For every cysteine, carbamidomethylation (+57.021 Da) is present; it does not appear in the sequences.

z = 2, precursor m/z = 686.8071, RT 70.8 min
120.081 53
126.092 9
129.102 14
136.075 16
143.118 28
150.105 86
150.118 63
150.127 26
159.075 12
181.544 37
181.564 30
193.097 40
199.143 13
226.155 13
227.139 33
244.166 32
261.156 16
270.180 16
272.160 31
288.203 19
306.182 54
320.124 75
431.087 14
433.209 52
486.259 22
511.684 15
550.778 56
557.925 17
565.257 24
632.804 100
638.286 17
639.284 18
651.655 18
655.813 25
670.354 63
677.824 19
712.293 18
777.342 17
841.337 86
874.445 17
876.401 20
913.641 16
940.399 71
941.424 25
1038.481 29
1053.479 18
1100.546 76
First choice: DGFLVEM[Oxidation]SESSR
P(correct): 0.90
Mods: oxidation on M7; Monoisotopic mass: 1371.5976 Da; Cleavages seen: 5 of 11; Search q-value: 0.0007; Protein match: Active breakpoint cluster region-related protein (Abr, Q5SSL4); Protein's organism: Mus musculus; Residues whose order the peaks leave open: D1-F3, S8-R12
Assigned peaks: 841.337 -> y7, 320.124 -> b3, 940.399 -> y8, 120.081 -> imm(F), 433.209 -> b4, 565.257 -> y5, 876.401 -> y8-CH4SO, 712.293 -> y6, 1053.479 -> y9, 777.342 -> y7-CH4SO

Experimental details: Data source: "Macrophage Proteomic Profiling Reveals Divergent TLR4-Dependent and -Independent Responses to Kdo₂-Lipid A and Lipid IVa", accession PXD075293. The sample under study is from Mus musculus. Sample conditions: strain: immortalized bone-marrow-derived macrophages (iBMDM); material: cells; genotype: wild type; treatment: Pam3CSK4 priming then transfected Kdo2-lipid A (double stimulation); time: 6 h priming then 24 h transfection. Digest: trypsin. Spectra were acquired by HCD fragmentation; the instrument was LTQ Orbitrap Elite.